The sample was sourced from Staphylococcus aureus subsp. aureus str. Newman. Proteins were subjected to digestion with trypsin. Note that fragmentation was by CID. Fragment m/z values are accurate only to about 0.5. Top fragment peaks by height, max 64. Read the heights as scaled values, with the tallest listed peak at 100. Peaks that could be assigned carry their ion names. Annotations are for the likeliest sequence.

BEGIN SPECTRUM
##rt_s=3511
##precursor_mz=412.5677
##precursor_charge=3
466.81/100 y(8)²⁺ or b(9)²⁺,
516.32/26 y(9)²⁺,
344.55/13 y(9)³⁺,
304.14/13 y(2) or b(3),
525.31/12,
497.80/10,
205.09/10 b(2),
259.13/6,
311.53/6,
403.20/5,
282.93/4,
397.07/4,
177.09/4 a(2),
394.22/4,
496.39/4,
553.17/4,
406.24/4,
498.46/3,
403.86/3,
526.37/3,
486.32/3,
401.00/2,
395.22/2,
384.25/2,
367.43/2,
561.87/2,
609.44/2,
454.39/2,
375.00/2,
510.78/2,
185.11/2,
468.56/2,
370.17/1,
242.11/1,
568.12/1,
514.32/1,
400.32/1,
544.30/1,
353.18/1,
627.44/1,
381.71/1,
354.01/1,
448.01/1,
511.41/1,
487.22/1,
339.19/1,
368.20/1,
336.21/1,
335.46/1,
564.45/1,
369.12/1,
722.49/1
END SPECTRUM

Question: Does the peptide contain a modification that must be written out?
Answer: No, none to report.

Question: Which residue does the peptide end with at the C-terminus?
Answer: It is arginine (R).

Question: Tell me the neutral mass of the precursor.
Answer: Neutral mass: 1234.681 Da; formula: (m/z − 1.00728) × 3.

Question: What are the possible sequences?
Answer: GFVPIIAHPER
Conf.: very strong, 99%